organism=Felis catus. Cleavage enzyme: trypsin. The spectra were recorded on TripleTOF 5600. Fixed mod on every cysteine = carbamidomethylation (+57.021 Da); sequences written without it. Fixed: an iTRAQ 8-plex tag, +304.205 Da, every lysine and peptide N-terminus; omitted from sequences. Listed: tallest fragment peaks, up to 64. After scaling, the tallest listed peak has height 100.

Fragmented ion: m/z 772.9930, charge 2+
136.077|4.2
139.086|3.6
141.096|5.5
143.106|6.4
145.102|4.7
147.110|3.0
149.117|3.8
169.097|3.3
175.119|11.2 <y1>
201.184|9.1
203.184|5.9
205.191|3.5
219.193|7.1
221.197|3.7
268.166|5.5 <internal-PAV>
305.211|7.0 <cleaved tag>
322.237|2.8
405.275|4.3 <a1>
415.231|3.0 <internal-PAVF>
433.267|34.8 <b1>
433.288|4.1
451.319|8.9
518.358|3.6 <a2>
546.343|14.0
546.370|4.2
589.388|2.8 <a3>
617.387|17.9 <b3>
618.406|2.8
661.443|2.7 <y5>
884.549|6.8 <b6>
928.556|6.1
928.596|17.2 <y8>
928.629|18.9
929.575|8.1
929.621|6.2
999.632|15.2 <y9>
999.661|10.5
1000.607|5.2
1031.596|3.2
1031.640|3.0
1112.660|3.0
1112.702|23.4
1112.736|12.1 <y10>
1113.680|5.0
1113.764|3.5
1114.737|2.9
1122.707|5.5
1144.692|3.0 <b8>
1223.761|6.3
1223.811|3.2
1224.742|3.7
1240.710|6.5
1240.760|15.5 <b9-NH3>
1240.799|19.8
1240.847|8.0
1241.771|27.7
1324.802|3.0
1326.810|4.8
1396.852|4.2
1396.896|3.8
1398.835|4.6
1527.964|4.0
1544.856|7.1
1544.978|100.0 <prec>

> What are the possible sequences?
QLAPAVFLLLR, secure, 99%

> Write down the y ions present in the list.
y1, y5, y8, y9 and y10.

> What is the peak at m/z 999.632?
The peak at m/z 999.632 is the ion y9, which here means the last 9 residues (APAVFLLLR), charge 1+.

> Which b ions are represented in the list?
b1, b3, b6 and b8.

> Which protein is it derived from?
Ring finger protein 213 (RNF213, A0ABI7Z923), residues 4639 to 4649.